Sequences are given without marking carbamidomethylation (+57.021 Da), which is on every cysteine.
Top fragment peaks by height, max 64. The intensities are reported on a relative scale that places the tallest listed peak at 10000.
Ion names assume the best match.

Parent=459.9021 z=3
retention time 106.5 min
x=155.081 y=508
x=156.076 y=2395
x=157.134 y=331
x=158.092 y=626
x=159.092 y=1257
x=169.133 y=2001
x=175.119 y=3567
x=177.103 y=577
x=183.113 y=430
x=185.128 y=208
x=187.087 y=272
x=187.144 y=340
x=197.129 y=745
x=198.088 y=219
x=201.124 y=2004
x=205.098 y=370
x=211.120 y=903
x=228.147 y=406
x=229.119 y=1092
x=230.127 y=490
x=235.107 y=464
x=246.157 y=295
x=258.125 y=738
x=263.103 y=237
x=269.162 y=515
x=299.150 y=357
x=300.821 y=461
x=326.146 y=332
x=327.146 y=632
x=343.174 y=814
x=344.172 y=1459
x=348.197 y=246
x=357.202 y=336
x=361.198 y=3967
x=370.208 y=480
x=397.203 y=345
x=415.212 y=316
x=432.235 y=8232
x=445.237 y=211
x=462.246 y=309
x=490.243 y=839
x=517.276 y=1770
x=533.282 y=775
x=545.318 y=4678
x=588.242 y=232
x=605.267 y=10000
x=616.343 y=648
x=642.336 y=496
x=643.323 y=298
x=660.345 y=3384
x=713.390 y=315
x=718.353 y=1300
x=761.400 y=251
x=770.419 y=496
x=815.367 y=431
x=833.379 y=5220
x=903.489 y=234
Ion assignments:
* 175.119 = y1 +R
* 361.198 = y2 +W
* 432.235 = y3 +A
* 545.318 = y4 +L
* 660.345 = y5 +D
* 228.147 = b2 +AR
* 343.174 = b3 +D
* 490.243 = b4 +F
* 605.267 = b5 +D
* 718.353 = b6 +L
* 833.379 = b7 +D
* 158.092 = y1-NH3
* 344.172 = y2-NH3
* 415.212 = y3-NH3
* 642.336 = y5-H2O
* 643.323 = y5-NH3
* 211.120 = b2-NH3
* 326.146 = b3-NH3
* 588.242 = b5-NH3
* 815.367 = b7-H2O
* 462.246 = a4
* 157.134 = internal LA-CO
* 185.128 = internal LA
* 201.124 = internal DL-CO
* 229.119 = internal DL
* 230.127 = internal AW-CO
* 235.107 = internal DF-CO
* 258.125 = internal AW
* 263.103 = internal DF
* 159.092 = immonium W
Rank 1: ARDFDLDLAWR
Reliability: high
PTMs: none; Formula: C62H92N18O18; Theoretical neutral mass: 1376.6837 Da; Precursor error: +0.6 ppm; Matched intensity: 77%; Source protein: Alpha-tocopherol transfer protein (Ttpa, P41034); Protein positions: 58-68; Precursor neutral mass: 1376.684 Da; Order taken from the database: A1-R2

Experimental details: Source organism: Rattus norvegicus. Conditions of this sample: strain: Sprague-Dawley; material: liver; treatment: none (standard diet alone); dose: 0 mg/kg body weight; medium: standard diet; time: 12 weeks. Enzyme: trypsin. Instrument = Q Exactive; fragmentation = HCD.